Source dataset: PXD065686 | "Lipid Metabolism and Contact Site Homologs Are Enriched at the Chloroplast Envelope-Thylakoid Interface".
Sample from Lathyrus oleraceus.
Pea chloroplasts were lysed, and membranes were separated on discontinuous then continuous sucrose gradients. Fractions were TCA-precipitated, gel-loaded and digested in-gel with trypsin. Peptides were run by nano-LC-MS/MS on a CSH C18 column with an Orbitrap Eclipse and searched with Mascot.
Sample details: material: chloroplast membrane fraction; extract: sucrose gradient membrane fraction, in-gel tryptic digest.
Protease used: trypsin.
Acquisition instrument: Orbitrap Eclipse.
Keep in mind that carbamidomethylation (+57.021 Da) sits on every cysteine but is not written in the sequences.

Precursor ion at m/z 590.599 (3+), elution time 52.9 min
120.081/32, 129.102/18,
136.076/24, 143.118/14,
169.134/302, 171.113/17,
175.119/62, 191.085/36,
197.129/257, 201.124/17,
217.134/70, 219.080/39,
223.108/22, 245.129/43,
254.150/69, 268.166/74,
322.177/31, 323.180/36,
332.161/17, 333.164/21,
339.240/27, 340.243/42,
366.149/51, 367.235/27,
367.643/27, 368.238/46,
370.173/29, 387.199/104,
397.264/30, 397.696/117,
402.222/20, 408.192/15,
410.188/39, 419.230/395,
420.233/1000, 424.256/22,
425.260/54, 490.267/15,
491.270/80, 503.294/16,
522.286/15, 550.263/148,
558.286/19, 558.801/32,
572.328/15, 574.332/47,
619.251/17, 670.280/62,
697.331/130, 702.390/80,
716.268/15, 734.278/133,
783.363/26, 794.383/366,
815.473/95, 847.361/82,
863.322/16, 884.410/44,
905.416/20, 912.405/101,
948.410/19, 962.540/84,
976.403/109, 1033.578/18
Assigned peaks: 120.081 Imm-F; 136.076 Imm-Y; 175.119 y1; 367.643 b6++; 370.173 y3-NH3; 387.199 y3; 397.696 y6++; 408.192 PFY internal; 550.263 y4; 619.251 b5; 670.280 b6-CH4SO; 697.331 y5; 716.268 b6-H2O; 734.278 b6; 783.363 y12-H2O++; 794.383 y6; 847.361 b7; 905.416 y7-H2O; 912.405 b8-CH4SO; 948.410 a8; 976.403 b8
Putative IDs:
1) GERM[Oxidation]EDLEPFYPDR [secure, 99%]
Elemental formula: C76H112N20O27S | Explained intensity: 32% | Cleavages seen: 8 of 13 | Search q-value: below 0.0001 | Precursor neutral mass: 1768.775 Da | Order not shown by the fragments: G1-E5, P12-D13
Apparently also in the isolation window: M[Oxidation]AFLQANITR/2 at m/z 590.81, with 219.080 b2; 366.149 b3; 503.294 y4; 574.332 y5; 702.390 y6; 815.473 y7; 962.540 y8; 1033.578 y9